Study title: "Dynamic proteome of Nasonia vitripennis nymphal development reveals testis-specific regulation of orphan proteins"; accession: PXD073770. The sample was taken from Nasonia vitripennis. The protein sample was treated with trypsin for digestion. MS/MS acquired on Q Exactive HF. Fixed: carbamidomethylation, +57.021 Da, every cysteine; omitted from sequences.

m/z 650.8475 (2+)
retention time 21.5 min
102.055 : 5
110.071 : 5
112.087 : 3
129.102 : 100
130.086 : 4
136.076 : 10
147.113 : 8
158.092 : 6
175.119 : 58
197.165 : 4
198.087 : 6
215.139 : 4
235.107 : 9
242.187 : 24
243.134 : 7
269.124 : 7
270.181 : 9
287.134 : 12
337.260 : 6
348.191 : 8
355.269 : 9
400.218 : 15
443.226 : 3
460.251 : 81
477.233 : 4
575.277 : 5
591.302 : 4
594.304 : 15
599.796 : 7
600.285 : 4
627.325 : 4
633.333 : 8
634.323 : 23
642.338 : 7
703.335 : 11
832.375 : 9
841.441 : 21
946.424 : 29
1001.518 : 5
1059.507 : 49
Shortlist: {"LKLNEQDPSTR": "99%"}
Monoisotopic mass: 1299.6783 Da
Backbone bonds with an ion: 8 of 10
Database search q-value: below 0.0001
Species: Nasonia vitripennis
Stretches of unproven order: P8-T10
Peaks accounted for: [(102.055, "E immonium"), (112.087, "R-17 immonium"), (158.092, "y1-17"), (175.119, "y1"), (242.187, "b2"), (337.260, "b3-18"), (355.269, "b3"), (443.226, "y4-17"), (460.251, "y4"), (575.277, "y5"), (594.304, "y10(2+)"), (642.338, "parent-17(2+)"), (703.335, "y6"), (832.375, "y7"), (841.441, "b7"), (946.424, "y8"), (1059.507, "y9")]